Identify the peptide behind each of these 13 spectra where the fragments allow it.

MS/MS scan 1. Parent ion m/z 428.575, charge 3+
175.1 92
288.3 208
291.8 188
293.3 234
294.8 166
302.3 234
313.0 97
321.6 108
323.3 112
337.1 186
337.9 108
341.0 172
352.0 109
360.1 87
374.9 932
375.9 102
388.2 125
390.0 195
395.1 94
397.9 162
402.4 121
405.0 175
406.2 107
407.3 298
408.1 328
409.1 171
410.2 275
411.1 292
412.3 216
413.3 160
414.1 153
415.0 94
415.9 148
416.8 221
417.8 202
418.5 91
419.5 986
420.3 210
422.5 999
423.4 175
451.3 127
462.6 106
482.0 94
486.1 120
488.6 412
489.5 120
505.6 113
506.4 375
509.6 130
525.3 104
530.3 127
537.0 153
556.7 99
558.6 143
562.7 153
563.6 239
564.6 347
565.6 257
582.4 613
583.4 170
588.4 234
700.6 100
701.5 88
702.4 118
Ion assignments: 175.1 y1; 291.8 y5^2+; 352.0 b4^2+; 390.0 y7^2+; 408.1 y3-H2O; 419.5 b1; 420.3 b1 13C; 506.4 b2; 525.3 y4; 582.4 y5; 583.4 y5 13C; 702.4 b4
Proposed sequence: [TMTpro]-NSPVGVNHR
Confidence: 0.65
Alternatives: [TMTpro]-DYLHYIR (prob. 0.10)
The fragments do not clearly separate these candidates.

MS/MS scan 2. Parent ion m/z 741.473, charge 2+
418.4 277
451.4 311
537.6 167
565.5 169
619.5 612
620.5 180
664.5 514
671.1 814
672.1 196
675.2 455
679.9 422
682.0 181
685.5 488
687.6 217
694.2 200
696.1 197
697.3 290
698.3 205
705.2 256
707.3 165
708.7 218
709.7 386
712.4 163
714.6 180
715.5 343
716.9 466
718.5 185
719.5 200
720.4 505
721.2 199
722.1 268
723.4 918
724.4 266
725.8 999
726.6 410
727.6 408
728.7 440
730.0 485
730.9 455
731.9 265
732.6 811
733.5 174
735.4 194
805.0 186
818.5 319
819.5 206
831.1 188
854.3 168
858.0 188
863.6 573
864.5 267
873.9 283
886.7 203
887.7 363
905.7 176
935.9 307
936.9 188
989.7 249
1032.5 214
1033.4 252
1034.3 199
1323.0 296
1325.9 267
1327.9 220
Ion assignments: 418.4 b1; 451.4 y1; 565.5 b2; 619.5 y3; 620.5 y3 13C; 664.5 b3; 732.6 prec-H2O^2+; 818.5 y5; 819.5 y5 13C; 863.6 b5; 864.5 b5 13C
Proposed sequence: [TMTpro]-LFVAQPAK[TMTpro]
Confidence: 0.60

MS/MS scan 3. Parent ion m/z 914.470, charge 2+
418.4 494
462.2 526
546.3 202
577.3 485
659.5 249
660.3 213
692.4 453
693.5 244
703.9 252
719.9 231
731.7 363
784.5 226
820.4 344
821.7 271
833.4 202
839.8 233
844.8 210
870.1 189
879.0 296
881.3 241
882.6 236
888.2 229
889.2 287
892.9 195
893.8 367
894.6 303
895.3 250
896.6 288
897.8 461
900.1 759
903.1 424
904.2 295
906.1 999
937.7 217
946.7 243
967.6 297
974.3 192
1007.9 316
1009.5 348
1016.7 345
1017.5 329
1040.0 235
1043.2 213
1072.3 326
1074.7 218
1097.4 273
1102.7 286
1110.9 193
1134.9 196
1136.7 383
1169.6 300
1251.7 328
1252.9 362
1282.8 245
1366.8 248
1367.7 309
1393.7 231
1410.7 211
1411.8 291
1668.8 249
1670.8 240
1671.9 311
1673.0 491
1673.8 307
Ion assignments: 418.4 b1; 462.2 y4; 546.3 b2; 577.3 y5; 659.5 b3; 692.4 y6; 693.5 y6 13C; 1136.7 b7; 1169.6 y10; 1251.7 b8; 1366.8 b9; 1393.7 y12-NH3; 1410.7 y12
Proposed sequence: [TMTpro]-LQLSFQDDDSISR
Confidence: 0.80

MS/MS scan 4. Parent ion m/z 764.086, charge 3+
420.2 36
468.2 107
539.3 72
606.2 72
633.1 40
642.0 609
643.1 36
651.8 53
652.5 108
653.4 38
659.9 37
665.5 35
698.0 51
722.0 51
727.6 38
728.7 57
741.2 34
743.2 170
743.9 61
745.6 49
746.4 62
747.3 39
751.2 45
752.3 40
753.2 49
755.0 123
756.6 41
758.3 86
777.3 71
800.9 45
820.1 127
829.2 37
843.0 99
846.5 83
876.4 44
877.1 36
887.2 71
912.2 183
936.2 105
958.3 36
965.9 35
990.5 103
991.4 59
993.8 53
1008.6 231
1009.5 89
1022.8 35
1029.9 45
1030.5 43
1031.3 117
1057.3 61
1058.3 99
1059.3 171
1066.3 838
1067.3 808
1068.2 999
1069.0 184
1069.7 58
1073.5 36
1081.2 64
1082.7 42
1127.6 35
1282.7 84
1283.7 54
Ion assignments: 420.2 y3; 468.2 b1; 539.3 b2; 606.2 y5; 642.0 y8^2+; 652.5 b3; 653.4 b3 13C; 758.3 prec-H2O^3+; 820.1 y11^2+; 843.0 b9^2+; 876.4 y12^2+; 912.2 y13^2+; 936.2 b11^2+; 990.5 b6-H2O; 991.4 b6-H2O 13C; 1008.6 b6; 1009.5 b6 13C; 1058.3 b13^2+; 1282.7 y8; 1283.7 y8 13C
Proposed sequence: [TMTpro]-YAILNEPFK[TMTpro]GEMNR
Confidence: 0.85

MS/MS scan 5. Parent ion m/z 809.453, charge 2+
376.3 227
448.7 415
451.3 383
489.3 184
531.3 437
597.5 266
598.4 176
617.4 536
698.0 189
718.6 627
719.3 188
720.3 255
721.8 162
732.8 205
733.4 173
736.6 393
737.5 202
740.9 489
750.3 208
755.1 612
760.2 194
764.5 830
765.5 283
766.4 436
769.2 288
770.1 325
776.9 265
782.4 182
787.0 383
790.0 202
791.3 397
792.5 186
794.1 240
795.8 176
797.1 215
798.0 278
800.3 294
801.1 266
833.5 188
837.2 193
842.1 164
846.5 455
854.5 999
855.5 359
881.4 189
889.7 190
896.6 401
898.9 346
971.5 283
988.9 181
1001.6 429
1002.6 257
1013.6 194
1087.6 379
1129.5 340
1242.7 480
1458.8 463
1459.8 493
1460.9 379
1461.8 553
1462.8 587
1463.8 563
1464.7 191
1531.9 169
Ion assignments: 376.3 b1; 489.3 b2; 531.3 y4; 617.4 b3; 736.6 a4; 764.5 b4; 765.5 b4 13C; 854.5 y7; 855.5 y7 13C; 1001.6 y8; 1002.6 y8 13C; 1087.6 b7; 1129.5 y9; 1242.7 y10
Proposed sequence: [TMTpro]-ALQFPPEGWLR
Confidence: 0.70

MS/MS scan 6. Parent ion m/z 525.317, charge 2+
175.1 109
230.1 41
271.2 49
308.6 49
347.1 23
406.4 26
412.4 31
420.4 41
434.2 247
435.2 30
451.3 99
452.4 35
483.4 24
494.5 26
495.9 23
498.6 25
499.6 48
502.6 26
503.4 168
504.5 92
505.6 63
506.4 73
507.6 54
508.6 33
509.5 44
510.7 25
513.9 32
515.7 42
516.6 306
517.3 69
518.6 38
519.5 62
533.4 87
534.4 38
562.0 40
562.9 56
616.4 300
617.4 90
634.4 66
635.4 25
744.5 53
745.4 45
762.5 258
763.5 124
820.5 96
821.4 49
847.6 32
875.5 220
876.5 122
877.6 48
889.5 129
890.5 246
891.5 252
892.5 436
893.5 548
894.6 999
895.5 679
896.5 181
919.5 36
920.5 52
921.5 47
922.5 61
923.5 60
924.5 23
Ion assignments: -
Proposed sequence: no confident match

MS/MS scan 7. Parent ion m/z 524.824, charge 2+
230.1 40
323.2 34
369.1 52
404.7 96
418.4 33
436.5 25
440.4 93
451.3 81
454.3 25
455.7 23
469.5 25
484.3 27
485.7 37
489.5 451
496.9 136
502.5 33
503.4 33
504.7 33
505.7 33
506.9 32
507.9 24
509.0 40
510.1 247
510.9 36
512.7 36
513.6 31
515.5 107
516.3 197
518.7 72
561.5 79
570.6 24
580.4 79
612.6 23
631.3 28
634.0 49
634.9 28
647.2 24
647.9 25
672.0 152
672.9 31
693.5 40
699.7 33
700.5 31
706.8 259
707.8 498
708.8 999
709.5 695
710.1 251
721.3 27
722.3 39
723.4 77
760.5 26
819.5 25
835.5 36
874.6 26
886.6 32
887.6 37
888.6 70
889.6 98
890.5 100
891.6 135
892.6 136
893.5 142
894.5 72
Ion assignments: -
Proposed sequence: no confident match

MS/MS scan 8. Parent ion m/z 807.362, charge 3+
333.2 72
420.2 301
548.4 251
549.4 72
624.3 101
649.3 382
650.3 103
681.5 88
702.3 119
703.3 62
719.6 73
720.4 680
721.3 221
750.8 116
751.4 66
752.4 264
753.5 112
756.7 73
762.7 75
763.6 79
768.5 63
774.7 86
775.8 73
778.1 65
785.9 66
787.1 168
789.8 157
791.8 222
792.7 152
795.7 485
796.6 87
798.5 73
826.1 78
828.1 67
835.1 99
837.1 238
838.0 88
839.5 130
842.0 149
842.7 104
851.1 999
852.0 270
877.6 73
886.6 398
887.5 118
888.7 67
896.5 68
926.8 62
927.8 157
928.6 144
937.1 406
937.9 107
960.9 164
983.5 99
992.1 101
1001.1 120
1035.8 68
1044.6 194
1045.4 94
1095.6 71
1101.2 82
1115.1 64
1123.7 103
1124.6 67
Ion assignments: -
Proposed sequence: unassigned

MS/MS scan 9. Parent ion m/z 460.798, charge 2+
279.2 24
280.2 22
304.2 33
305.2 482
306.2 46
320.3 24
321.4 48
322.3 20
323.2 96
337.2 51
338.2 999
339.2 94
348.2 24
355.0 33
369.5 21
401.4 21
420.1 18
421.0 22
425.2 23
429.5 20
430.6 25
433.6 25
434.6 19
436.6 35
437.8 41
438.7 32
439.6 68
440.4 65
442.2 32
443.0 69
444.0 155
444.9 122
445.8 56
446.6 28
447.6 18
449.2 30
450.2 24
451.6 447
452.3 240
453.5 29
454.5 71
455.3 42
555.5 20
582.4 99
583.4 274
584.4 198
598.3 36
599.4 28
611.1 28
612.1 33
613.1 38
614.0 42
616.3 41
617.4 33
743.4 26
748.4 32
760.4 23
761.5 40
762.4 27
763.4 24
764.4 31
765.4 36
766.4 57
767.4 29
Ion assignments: -
Proposed sequence: no confident match

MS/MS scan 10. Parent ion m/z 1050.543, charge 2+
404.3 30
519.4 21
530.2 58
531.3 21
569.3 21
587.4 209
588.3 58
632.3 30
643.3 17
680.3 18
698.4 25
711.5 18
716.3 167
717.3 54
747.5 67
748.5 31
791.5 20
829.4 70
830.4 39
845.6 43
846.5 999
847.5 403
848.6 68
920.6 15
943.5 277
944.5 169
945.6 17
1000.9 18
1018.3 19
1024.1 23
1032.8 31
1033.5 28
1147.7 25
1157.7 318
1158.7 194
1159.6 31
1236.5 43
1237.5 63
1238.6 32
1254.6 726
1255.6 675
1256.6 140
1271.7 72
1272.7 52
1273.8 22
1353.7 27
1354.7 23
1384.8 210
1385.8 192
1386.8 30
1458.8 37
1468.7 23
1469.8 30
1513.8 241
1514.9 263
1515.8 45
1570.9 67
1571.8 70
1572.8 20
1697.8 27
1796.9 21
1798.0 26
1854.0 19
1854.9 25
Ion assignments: -
Proposed sequence: no reliable match

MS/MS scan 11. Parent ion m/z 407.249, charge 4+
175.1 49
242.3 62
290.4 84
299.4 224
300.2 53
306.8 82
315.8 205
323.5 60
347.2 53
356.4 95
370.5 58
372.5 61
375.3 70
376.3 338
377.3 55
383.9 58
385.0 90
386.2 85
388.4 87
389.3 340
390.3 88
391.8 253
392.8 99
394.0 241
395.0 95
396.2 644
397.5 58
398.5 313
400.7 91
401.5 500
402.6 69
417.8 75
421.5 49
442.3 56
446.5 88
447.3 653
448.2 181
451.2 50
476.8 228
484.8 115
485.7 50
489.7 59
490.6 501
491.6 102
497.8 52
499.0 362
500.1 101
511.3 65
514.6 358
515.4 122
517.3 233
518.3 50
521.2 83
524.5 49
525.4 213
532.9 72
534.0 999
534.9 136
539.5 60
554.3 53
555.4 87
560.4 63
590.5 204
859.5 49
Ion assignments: -
Proposed sequence: not identified

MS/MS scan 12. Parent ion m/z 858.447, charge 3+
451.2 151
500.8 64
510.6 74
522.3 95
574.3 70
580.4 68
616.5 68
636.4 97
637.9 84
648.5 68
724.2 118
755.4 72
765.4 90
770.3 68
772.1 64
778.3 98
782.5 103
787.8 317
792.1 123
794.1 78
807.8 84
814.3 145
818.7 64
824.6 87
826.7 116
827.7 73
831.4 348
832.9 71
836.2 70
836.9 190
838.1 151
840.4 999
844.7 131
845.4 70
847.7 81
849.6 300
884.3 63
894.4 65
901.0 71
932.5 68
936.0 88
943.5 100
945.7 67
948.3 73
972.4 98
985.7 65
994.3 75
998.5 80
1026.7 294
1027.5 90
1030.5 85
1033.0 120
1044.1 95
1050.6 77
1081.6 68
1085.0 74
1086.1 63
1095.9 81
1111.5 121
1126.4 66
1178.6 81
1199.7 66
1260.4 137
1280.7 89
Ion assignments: -
Proposed sequence: not identified

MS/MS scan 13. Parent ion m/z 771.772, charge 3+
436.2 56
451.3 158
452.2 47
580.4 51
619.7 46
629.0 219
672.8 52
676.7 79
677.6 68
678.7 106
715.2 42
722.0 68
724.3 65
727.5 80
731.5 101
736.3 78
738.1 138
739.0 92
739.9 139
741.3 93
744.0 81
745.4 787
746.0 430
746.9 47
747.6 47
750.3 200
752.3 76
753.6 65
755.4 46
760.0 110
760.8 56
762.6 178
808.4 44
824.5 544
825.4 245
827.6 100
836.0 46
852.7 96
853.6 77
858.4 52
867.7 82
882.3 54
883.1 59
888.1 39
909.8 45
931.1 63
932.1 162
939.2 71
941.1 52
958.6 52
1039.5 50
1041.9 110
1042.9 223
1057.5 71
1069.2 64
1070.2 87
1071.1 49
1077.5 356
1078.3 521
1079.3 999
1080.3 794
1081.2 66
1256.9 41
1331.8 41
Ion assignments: 436.2 b1; 451.3 y1; 452.2 y1 13C; 580.4 y2; 629.0 y5^2+; 678.7 y6^2+; 722.0 y7^2+; 724.3 b4; 727.5 y3; 745.4 b8^2+; 824.5 y4; 825.4 y4 13C; 867.7 b10^2+; 932.1 b11^2+; 958.6 b6; 1057.5 b7; 1256.9 y5
Proposed sequence: [TMTpro]-MNSSFSVK[TMTpro]PFEK[TMTpro]
Confidence: 0.99

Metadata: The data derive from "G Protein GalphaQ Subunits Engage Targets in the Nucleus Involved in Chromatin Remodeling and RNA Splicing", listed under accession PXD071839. Biological source: Homo sapiens. Conditions of this sample: strain: HEK293A; material: cells; extract: streptavidin pulldown of biotinylated proteins; multiplexed conditions: Galphaq(Q209L)-TurboID, Galphaq(wild type)-TurboID, TurboID-CaaX control. Proteins were cut into peptides with trypsin. Instrument: Orbitrap Fusion; fragmentation: CID. Fragment m/z values are accurate only to about 0.5.